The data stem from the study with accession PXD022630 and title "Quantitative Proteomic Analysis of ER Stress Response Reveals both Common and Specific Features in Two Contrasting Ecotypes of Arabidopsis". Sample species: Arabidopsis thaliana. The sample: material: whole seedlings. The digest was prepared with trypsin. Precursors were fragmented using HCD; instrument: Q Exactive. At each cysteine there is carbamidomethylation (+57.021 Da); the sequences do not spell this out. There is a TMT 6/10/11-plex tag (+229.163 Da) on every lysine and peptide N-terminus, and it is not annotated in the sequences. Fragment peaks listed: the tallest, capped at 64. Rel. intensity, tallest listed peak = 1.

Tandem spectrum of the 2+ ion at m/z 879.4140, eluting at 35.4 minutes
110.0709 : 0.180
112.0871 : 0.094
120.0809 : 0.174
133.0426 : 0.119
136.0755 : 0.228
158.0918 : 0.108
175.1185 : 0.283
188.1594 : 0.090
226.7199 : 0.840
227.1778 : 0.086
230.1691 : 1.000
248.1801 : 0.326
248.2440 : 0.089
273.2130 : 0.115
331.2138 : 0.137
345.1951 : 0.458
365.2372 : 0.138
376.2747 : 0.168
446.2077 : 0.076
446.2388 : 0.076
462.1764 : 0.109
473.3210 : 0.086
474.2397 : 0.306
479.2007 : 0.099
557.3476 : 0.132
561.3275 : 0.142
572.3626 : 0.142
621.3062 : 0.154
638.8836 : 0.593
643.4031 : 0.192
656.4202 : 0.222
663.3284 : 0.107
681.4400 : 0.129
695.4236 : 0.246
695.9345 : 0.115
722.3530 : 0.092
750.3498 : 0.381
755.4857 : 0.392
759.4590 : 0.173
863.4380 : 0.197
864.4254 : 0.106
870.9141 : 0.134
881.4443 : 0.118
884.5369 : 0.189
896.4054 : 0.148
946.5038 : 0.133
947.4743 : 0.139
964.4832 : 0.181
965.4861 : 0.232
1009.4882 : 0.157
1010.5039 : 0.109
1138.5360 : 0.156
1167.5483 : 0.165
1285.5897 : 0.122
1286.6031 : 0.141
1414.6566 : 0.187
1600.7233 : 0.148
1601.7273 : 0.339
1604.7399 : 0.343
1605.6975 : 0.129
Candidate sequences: {"DEFELTMALSGCR": "90%"}
Modified residues: only the fixed ones
Formula: C71[13C]4H121N18[15N]O25S2
Theoretical neutral mass: 1756.8327 Da
Bonds covered: 9 of 12
Precursor neutral mass: 1756.813 Da
Matched peaks:
  175.1185 y1 +R
  479.2007 y4 +SGC
  663.3284 y6 +AL
  345.1951 b1 +D
  474.2397 b2 +E
  621.3062 b3 +F
  750.3498 b4 +E
  863.4380 b5 +L
  964.4832 b6 +T
  158.0918 y1-17
  462.1764 y4-17
  446.2388 a2
  722.3530 a4
  870.9141 precursor-17^2+
  112.0871 Imm-R-17
  120.0809 Imm-F
  133.0426 Imm-C(cam)
  230.1691 cleaved tag